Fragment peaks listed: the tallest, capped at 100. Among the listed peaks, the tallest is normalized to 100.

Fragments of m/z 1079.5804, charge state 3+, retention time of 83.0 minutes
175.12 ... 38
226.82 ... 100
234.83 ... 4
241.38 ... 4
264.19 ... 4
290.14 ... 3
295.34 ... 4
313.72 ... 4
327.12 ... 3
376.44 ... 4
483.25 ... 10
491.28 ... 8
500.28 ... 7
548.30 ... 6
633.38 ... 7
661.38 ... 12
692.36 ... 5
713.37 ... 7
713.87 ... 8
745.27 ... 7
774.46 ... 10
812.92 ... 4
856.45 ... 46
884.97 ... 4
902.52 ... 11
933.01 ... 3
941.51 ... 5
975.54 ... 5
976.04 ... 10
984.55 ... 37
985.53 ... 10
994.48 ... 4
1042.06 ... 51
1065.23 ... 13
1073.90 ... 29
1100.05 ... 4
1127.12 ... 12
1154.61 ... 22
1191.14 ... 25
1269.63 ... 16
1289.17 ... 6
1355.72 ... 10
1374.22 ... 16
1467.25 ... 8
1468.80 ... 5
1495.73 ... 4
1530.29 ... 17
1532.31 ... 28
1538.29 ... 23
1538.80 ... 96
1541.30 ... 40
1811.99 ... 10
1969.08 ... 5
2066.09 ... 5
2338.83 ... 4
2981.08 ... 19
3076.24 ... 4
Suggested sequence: [TMTpro]-GEGILQHDDRPFVISGILEPTGTPLDR - 99%
Molecular formula: C137[13C]7H231N37[15N]2O45
Calculated monoisotopic mass: 3235.7162 Da
Precursor mass error: +1.0 ppm
Share of listed intensity explained: 47%
Protein match: ABC-type antimicrobial peptide transporter, permease component (Bd1112, Q6MNW8)
Precursor neutral mass: 3235.719 Da
Assigned peaks: 175.12 y1, 290.14 y2, 483.25 y4-NH3, 491.28 b2, 500.28 y4, 548.30 b3, 633.38 a4, 661.38 b4, 713.37 b10 2+, 713.87 b10 2+ isotope, 774.46 b5, 856.45 y8, 884.97 b13 2+, 902.52 b6, 941.51 b14 2+, 975.54 y18-H2O 2+, 976.04 y18-NH3 2+, 984.55 y18 2+, 1042.06 y19 2+, 1073.90 parent-NH3 3+, 1154.61 b8, 1191.14 b19 2+, 1269.63 b9, 1355.72 y13, 1468.80 y14, 1811.99 y17, 2066.09 y19-NH3

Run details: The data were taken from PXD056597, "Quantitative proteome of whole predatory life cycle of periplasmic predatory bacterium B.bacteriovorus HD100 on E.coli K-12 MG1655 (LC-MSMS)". Material from Bdellovibrio bacteriovorus HD100 was analysed. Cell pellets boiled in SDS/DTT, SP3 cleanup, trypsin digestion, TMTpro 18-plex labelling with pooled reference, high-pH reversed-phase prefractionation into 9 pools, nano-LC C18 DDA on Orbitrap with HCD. The sample: strain: HD100 and K-12 MG1655; material: cell pellet; genotype: wild type; medium: Ca/HEPES buffer. Peptides were produced with trypsin as the protease. The instrument used was Orbitrap Fusion Lumos.